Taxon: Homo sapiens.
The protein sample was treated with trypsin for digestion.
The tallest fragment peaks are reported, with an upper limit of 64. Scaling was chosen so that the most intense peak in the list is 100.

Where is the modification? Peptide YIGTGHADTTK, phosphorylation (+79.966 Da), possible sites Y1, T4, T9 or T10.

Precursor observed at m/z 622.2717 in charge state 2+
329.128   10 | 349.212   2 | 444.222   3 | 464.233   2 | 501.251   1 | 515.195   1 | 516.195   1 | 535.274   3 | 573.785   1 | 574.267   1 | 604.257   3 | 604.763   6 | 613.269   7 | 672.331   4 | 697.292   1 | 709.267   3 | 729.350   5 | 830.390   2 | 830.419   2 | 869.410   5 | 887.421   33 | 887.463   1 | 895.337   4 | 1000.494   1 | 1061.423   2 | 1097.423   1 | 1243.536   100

Agreement with y9^2+ at 444.222, y8 at 830.390 and y9 at 887.421 is found for Y1 but not for T4. What is seen for y7 at 729.350, y9 at 887.421 and b8 at 895.337 fits Y1 and does not fit T9. It is Y1, and not T10, that fits y7 at 729.350, y9 at 887.421 and b8 at 895.337. Y1 bears the modification, and the peptide is Y[+79.9663]IGTGHADTTK.

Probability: 99%
Annotated peaks: {"y3": 349.212, "y4": 464.233, "y5": 535.274, "y6": 672.331, "y7": 729.350, "y8": 830.390, "y9": 887.421, "y9^2+": 444.222, "y10": 1000.494, "b4": 515.195, "b6": 709.267, "b8": 895.337, "b10": 1097.423, "y9-H2O": 869.410, "a2": 329.128, "precursor-H2O^2+": 613.269, "precursor": 1243.536}